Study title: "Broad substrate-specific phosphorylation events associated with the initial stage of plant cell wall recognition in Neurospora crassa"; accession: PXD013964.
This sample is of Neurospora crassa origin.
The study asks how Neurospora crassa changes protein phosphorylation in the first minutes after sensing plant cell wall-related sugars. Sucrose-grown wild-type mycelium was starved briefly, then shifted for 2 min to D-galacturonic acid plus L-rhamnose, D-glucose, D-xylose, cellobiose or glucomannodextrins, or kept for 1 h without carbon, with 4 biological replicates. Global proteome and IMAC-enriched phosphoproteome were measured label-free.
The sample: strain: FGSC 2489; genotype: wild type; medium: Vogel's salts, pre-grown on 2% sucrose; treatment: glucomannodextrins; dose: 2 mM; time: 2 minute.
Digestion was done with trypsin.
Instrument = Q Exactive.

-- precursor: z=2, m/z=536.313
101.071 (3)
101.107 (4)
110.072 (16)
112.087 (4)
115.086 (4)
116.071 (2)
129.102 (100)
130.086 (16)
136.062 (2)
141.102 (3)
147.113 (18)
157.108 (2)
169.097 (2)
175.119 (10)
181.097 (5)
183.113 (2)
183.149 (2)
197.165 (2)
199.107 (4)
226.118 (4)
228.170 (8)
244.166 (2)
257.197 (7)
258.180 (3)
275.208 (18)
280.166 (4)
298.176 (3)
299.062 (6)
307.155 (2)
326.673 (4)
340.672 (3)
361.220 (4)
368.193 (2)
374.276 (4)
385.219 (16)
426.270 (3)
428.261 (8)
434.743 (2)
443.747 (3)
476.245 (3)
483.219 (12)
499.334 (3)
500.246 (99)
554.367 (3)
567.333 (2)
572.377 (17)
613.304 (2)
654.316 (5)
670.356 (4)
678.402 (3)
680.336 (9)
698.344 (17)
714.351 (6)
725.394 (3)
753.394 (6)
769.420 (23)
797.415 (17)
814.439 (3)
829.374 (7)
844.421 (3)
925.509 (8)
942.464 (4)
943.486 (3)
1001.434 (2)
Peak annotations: 147.113 = y1, 275.208 = y2, 374.276 = y3, 572.377 = y5, 385.219 = b3, 500.246 = b4, 698.344 = b6, 797.415 = b7, 925.509 = b8, 129.102 = y1-H2O, 130.086 = y1-NH3, 257.197 = y2-H2O, 258.180 = y2-NH3, 554.367 = y5-H2O, 368.193 = b3-NH3, 483.219 = b4-NH3, 680.336 = b6-H2O, 340.672 = b6-H2O(2+), 670.356 = a6, 769.420 = a7, 181.097 = PT-H2O internal, 199.107 = PT internal, 228.170 = VK internal, 280.166 = PTV-H2O internal, 298.176 = PTV internal, 426.270 = PTVK internal, 101.107 = immonium K, 112.087 = immonium R-NH3
Sequence: RIDDPTVKK (very high, 99%)
Mods: none
Theoretical neutral mass: 1070.6084 Da
Intensity explained: 75%
Bonds covered: 5 of 8
Protein's organism: Neurospora crassa
Order taken from the database: R1-D3, P5-T6